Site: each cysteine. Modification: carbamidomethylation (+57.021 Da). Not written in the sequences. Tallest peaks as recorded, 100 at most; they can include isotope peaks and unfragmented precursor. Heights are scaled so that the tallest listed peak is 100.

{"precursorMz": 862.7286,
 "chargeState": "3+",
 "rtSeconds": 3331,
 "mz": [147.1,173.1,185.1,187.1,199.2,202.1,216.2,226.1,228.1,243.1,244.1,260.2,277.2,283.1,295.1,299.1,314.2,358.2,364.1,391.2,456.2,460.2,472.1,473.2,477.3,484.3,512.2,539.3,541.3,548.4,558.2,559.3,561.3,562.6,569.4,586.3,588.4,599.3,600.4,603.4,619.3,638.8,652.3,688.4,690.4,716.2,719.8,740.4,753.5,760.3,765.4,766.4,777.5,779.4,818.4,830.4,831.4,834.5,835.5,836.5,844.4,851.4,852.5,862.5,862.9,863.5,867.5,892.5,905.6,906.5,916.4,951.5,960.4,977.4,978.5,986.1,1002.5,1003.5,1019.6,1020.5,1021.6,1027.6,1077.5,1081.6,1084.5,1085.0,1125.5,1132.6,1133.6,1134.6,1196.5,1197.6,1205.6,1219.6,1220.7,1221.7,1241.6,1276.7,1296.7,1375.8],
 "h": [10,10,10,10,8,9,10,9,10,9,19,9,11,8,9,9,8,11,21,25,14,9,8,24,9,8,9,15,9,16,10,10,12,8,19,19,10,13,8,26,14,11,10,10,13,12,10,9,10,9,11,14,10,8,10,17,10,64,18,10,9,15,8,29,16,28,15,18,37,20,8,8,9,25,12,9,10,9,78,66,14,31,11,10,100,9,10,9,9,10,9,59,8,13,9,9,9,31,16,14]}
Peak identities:
ion	m/z
y1	147.1
a2	216.2
b2-H2O	226.1
b2	244.1
y2	260.2
b3	358.2
y3	391.2
b4-NH3	456.2
b4	473.2
y5	561.3
b9²⁺	562.6
b5	586.3
y6	690.4
y7	777.5
b7	830.4
b7 isotope	831.4
y8	834.5
y8 isotope	835.5
y9	905.6
y9 isotope	906.5
b8-NH3	960.4
b8	977.4
b8 isotope	978.5
y10	1019.6
y11	1132.6
y12	1219.6
Interpretation: NENDIEDFFENSINAGSEGLMLK (0.99)
Modified residues: none
Formula: C110H168N28O42S
Precursor mass error: +1.9 ppm
Matched intensity: 32%
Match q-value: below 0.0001
Protein match: DNA ligase (lig, A9A3K1)
Residues: 384-406
Organism: Nitrosopumilus maritimus
Order not shown by the fragments: N1-E2, E6-D7, E10-N11, G19-L20

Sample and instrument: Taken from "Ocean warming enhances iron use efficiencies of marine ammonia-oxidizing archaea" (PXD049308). The sample analysed here came from Nitrosopumilus maritimus SCM1. Sample details: strain: SCM1; material: whole cells; medium: trace metal clean medium with 1 mM ammonia. Peptides were generated by digestion with trypsin. Run on Orbitrap Fusion. The fragment scans are low resolution (about ±0.5 m/z).